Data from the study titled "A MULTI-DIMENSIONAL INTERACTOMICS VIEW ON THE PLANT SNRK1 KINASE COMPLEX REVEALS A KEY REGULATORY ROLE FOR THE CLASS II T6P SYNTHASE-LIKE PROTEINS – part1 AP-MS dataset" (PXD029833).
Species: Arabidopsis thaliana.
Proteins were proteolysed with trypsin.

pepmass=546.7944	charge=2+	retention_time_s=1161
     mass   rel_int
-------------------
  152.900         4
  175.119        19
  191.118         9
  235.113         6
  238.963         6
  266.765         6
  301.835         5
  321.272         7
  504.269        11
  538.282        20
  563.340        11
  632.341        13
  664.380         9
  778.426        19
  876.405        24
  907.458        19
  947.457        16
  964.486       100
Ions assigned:
  175.12 y1 +R
  563.34 y4 +QLF
  664.38 y5 +T
  778.43 y6 +N
  907.46 y7 +E
  964.49 y8 +G
  947.46 y8-NH3
  538.28 prec-NH3++
Assignment: KGENTQLFR, secure, 99%
PTMs: none; Precursor error: +1.7 ppm; Intensity explained: 70%; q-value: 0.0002; Species: Arabidopsis thaliana; Observed mass: 1091.574 Da; Order not fixed by the main ion series: Q6-F8